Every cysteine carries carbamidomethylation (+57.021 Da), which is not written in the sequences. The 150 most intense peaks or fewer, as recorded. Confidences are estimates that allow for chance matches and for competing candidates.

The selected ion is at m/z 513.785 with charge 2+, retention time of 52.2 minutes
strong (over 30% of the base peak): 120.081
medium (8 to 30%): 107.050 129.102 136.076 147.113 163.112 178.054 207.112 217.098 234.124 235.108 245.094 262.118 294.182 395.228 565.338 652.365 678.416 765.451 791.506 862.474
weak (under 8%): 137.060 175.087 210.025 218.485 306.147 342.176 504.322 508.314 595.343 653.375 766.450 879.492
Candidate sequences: {"FNLGSITFK": "99%"}
Molecular formula: C49H75N11O13; Calculated mass: 1025.5546 Da; Backbone bonds with an ion: 8 of 8; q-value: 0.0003; Precursor neutral mass: 1025.555 Da; Order not shown by the fragments: none
Assignments: 147.113 [y1 +K] | 294.182 [y2 +F] | 395.228 [y3 +T] | 508.314 [y4 +I] | 595.343 [y5 +S] | 652.365 [y6 +G] | 765.451 [y7 +L] | 879.492 [y8 +N] | 262.118 [b2 +FN] | 129.102 [y1-18] | 862.474 [y8-17] | 245.094 [b2-17] | 234.124 [a2] | 120.081 [F immonium] | 653.375 [y6 isotope] | 766.450 [y7 isotope]

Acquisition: The proteins underwent trypsin digestion. Acquisition details: instrument Q Exactive, fragmentation HCD.